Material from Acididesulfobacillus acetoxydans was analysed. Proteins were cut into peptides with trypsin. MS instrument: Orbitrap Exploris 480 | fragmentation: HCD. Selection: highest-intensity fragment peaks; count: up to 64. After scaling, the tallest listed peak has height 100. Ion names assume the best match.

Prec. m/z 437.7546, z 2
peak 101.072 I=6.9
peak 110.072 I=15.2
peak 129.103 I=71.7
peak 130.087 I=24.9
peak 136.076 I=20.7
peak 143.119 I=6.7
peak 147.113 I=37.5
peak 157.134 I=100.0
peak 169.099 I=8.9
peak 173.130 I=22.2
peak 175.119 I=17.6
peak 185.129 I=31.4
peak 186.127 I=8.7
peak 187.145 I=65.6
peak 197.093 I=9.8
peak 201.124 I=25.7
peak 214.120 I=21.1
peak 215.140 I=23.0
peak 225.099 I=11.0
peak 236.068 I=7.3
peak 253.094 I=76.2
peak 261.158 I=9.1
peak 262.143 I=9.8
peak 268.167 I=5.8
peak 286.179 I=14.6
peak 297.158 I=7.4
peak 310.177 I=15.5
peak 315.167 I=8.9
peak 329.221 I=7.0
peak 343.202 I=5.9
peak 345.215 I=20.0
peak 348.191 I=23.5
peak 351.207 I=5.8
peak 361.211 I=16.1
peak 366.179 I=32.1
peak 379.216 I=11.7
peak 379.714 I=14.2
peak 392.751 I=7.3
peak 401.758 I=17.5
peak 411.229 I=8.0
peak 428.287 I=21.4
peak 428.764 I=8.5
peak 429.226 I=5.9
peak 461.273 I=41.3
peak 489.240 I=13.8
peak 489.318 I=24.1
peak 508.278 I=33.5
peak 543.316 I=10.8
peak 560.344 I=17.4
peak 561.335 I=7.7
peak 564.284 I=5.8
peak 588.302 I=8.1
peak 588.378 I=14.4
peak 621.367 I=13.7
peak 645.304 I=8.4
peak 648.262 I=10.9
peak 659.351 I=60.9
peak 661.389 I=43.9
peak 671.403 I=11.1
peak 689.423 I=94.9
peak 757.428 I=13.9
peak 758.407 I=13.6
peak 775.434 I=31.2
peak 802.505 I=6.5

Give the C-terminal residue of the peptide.
Lysine, written K.

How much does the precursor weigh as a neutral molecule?
873.495 Da, where the mass equals 2 times (m/z − 1.00728).

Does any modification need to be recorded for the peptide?
None to report.

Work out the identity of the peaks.
147.113 y1 +K, 261.158 y2 +N, 348.191 y3 +S, 461.273 y4 +L, 560.344 y5 +V, 661.389 y6 +T, 775.434 y7 +N, 214.120 b2 +VN, 315.167 b3 +T, 129.103 y1-H2O, 130.087 y1-NH3, 543.316 y5-NH3, 757.428 y7-H2O, 758.407 y7-NH3, 379.216 y7-H2O++, 197.093 b2-NH3, 297.158 b3-H2O, 186.127 a2

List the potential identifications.
1. VNTVLSNK (99%)
Apparently also in the isolation window: DHIPTYK, charge 2, m/z 437.23; its peaks: 253.094 b2, 310.177 y2, 366.179 b3, 411.229 y3, 508.278 y4, 564.284 b5, 621.367 y5